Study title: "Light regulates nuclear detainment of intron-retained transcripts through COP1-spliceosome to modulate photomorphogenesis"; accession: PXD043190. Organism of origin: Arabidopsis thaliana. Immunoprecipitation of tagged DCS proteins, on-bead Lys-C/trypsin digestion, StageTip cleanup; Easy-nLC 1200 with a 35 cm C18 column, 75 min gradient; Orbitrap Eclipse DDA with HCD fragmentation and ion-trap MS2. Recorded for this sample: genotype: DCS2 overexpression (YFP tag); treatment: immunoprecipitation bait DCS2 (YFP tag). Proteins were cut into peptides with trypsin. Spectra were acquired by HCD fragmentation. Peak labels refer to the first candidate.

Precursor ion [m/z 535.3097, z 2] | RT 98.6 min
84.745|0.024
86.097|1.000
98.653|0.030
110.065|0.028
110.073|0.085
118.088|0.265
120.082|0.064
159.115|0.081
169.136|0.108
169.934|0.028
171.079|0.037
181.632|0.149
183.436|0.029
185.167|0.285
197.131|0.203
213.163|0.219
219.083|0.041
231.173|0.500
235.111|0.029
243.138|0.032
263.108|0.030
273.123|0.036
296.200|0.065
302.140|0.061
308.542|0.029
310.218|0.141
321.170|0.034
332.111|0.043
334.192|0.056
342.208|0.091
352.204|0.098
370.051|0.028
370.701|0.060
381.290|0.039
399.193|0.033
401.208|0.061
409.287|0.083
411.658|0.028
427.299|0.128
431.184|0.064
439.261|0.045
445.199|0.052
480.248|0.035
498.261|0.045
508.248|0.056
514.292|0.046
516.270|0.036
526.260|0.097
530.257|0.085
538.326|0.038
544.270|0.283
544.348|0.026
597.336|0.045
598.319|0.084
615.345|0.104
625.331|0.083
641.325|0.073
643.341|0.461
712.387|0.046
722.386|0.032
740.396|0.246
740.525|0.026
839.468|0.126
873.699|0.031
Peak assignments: [(86.097, "Imm-L/I"), (118.088, "y(1)"), (169.136, "int. VP-28"), (185.167, "a(2)"), (197.131, "int. VP"), (213.163, "b(2)"), (231.173, "y(2)"), (243.138, "int. LE"), (296.200, "int. VPV"), (302.140, "int. SDV"), (310.218, "int. PVL"), (342.208, "b(3)"), (399.193, "int. SDVP"), (409.287, "y(4)-18"), (427.299, "y(4)"), (431.184, "int. ESDV"), (445.199, "int. LESD"), (526.260, "b(5)-18"), (544.270, "b(5)"), (615.345, "a(6)"), (625.331, "b(6)-18"), (643.341, "b(6)"), (722.386, "b(7)-18"), (740.396, "b(7)"), (839.468, "b(8)")]
Plausible peptides:
- VLESDVPVLV	99%
Monoisotopic mass: 1068.6067 Da | Precursor error: -1.7 ppm | Matched intensity: 72% | Bond coverage: 7 of 9 | Measured neutral mass: 1068.605 Da | Order not shown by the fragments: V1-L2, S4-D5